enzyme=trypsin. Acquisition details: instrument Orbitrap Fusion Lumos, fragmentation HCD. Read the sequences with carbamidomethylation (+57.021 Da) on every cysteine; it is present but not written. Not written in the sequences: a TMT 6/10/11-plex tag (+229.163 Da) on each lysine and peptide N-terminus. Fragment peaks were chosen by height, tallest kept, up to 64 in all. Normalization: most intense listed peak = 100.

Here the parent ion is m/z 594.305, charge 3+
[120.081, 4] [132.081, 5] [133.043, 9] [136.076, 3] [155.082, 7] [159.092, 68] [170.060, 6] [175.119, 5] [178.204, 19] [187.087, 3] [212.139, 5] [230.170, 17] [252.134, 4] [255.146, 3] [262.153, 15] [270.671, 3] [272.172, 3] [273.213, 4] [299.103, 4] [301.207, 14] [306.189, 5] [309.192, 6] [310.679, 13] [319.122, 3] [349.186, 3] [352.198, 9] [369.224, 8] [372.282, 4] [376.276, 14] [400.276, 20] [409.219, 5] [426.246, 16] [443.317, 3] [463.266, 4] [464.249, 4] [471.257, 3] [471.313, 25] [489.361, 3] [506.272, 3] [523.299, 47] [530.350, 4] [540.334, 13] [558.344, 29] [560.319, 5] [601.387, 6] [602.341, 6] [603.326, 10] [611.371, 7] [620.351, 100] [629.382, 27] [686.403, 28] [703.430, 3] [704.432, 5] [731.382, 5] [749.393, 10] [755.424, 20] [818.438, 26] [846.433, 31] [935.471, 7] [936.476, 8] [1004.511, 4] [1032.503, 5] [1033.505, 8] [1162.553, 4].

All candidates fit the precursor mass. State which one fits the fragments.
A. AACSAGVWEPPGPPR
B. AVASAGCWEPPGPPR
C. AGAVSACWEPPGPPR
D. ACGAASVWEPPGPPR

Selected: B, AVASAGCWEPPGPPR.

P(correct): 0.99
Interpreted peaks:
| m/z | ion |
|---|---|
| 620.351 | y6 |
| 159.092 | imm(W) |
| 523.299 | y5 |
| 846.433 | b7 |
| 558.344 | b4 |
| 686.403 | b6 |
| 629.382 | b5 |
| 818.438 | a7 |
| 471.313 | b3 |
| 400.276 | b2 |
| 230.170 | intact tag |
| 426.246 | y4 |
| 262.153 | y5 2+ |
| 301.207 | b1 |
| 540.334 | b4-H2O |
| 310.679 | y6 2+ |
| 603.326 | y6-NH3 |
| 749.393 | y7 |
| 352.198 | y3-NH3 |
| 133.043 | imm(C(cam)) |
| 369.224 | y3 |
| 155.082 | internal PG |
| 935.471 | y8 |
| 611.371 | b5-H2O |
| 601.387 | a5 |
| 731.382 | y7-H2O |
| 175.119 | y1 |
| 409.219 | y4-NH3 |
| 252.134 | internal PPG |
| 372.282 | a2 |
| 273.213 | a1 |
| 530.350 | a4 |
| 506.272 | y5-NH3 |
| 443.317 | a3 |
| 349.186 | internal PPGP |
| 255.146 | y2-NH3 |
| 272.172 | y2 |